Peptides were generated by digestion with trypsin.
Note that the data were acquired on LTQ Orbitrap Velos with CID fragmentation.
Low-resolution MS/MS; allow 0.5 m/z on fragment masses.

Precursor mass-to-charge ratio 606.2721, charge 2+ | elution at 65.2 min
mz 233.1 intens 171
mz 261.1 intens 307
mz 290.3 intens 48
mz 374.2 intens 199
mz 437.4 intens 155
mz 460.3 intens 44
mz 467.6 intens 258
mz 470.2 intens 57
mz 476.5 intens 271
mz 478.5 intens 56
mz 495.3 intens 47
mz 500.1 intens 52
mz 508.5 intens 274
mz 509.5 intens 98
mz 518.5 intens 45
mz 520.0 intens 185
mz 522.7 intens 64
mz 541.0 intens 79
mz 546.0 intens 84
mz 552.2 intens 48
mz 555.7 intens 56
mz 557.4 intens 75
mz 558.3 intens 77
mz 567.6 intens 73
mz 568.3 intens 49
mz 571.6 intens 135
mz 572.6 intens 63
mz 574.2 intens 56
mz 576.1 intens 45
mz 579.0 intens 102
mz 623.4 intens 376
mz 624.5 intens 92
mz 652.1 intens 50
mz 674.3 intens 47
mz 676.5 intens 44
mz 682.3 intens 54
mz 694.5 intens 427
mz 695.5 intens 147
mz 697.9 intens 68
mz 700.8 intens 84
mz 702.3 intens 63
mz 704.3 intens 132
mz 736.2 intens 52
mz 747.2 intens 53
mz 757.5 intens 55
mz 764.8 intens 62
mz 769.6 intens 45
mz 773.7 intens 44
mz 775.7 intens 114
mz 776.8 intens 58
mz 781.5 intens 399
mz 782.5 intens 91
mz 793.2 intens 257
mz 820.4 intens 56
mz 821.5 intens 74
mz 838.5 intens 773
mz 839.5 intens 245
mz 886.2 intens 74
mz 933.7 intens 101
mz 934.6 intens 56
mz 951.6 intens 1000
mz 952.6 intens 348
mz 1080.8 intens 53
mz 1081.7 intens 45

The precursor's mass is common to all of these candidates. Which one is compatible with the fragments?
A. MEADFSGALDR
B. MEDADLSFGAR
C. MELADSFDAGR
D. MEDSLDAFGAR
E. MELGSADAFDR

(E)
Ion types: b and y; matched: 6 for A, 5 for B, 8 for C, 6 for D and 16 for E.

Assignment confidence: 99%
Annotated peaks:
a2	233.1
b2	261.1
y2	290.3
b3	374.2
y3	437.4
y9-H2O++	467.6
y9++	476.5
y4	508.5
y4 isotope	509.5
y10++	541.0
y5	623.4
y5 isotope	624.5
y6	694.5
y6 isotope	695.5
b7	704.3
b8-H2O	757.5
y7	781.5
y7 isotope	782.5
y8-H2O	820.4
y8-NH3	821.5
y8	838.5
y8 isotope	839.5
y9-H2O	933.7
y9	951.6
y9 isotope	952.6